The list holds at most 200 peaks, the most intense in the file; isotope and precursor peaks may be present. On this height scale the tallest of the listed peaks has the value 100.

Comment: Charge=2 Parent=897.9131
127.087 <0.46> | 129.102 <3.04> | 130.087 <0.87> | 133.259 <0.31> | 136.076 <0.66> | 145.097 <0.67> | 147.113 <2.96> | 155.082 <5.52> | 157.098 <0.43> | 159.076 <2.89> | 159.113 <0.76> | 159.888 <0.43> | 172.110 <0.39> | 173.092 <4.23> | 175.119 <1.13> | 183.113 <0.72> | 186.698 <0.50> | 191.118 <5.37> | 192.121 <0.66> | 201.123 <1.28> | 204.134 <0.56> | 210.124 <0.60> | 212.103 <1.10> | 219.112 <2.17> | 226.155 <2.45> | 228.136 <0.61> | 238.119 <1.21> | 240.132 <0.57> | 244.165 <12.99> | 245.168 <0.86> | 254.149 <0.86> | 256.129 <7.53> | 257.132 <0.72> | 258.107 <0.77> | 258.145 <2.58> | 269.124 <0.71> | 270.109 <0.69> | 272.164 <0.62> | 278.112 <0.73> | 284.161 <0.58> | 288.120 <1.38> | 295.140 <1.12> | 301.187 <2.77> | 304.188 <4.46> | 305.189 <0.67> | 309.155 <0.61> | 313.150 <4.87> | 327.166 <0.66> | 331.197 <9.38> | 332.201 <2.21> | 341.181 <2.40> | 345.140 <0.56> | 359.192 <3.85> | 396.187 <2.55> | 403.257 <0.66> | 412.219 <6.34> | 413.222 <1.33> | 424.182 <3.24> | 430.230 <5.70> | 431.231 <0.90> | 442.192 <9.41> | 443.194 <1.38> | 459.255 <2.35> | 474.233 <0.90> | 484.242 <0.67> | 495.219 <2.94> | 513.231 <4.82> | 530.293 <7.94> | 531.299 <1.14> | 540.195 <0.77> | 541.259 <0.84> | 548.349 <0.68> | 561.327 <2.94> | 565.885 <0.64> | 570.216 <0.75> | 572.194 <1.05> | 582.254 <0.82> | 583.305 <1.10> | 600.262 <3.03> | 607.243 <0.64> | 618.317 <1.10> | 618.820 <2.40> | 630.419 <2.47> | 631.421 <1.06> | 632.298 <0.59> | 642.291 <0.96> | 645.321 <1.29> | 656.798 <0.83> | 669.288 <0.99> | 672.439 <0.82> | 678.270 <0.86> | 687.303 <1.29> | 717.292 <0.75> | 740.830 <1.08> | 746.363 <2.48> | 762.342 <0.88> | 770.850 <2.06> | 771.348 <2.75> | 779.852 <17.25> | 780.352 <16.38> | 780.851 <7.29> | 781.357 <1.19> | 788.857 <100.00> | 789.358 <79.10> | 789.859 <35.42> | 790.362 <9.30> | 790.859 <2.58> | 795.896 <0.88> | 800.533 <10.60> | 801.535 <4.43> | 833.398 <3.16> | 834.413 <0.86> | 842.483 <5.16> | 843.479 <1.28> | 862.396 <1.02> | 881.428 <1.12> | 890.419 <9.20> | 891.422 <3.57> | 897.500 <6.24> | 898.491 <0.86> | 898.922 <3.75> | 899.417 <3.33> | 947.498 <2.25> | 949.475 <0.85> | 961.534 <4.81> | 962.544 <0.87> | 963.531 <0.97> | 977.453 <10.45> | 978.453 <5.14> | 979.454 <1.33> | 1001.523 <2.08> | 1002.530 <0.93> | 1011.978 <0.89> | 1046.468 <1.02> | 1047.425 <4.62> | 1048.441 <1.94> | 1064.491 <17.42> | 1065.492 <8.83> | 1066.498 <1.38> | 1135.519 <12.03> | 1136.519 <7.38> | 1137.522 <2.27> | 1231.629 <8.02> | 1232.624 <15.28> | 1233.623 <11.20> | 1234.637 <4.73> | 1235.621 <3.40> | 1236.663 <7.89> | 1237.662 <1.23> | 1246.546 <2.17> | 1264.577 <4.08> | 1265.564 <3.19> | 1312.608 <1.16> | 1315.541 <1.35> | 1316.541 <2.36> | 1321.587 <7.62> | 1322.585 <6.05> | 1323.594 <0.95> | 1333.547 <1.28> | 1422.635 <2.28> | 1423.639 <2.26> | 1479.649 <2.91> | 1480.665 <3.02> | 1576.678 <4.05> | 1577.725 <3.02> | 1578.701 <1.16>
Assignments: 127.087: internal PG-28 | 129.102: y_1-18 | 130.087: y_1-17 | 147.113: y_1 | 155.082: internal PG | 159.076: internal GT | 191.118: a_2 | 192.121: a_2 M+1 | 219.112: b_2 | 226.155: y_2-18 | 238.119: internal PGT-18 | 244.165: y_2 | 245.168: y_2 M+1 | 256.129: internal PGT | 257.132: internal PGT M+1 | 258.107: internal GEA | 270.109: internal TGE-18 | 288.120: internal TGE | 295.140: internal QSP-18 | 313.150: internal QSP | 331.197: y_3 | 332.201: y_3 M+1 | 345.140: internal GTGE | 442.192: internal PGTGE | 443.194: internal PGTGE M+1 | 459.255: y_4 | 474.233: b_5 | 513.231: internal PGTGEA | 530.293: y_5 | 531.299: y_5 M+1 | 642.291: b_7-18 | 645.321: y_6 | 746.363: y_7 | 779.852: y_17-18^2+ | 780.352: y_17-18^2+ M+1 | 780.851: y_17-18^2+ M+2 | 781.357: y_17-18^2+ M+3 | 788.857: y_17^2+ | 789.358: y_17^2+ M+1 | 789.859: y_17^2+ M+2 | 790.362: y_17^2+ M+3 | 833.398: y_8 | 862.396: y_18^2+ | 890.419: y_9 | 891.422: y_9 M+1 | 977.453: y_10 | 978.453: y_10 M+1 | 979.454: y_10 M+2 | 1046.468: y_11-18 | 1064.491: y_11 | 1065.492: y_11 M+1 | 1066.498: y_11 M+2 | 1135.519: y_12 | 1136.519: y_12 M+1 | 1137.522: y_12 M+2 | 1246.546: y_13-18 | 1264.577: y_13 | 1321.587: y_14 | 1322.585: y_14 M+1 | 1323.594: y_14 M+2 | 1422.635: y_15 | 1423.639: y_15 M+1 | 1479.649: y_16 | 1480.665: y_16 M+1
Sequences that fit: {"AFPGTGEASSGSTDAQSPK": "confident, 99%"}
Modified residues: none | Chemical formula: C74H115N21O31 | Theoretical neutral mass: 1793.8068 Da | Precursor mass error: +2.7 ppm | Cleavages seen: 18 of 18 | Taxon: Homo sapiens | Observed mass: 1793.812 Da | Stretches of unproven order: none

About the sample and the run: This one is from Homo sapiens. Experimental condition: material: peripheral blood mononuclear cell nuclear extract; treatment: none (nuclear proteome); extract: nuclear extract, FASP digest; method: label-free, UPS2 spike-in. Peptide fragmentation: HCD.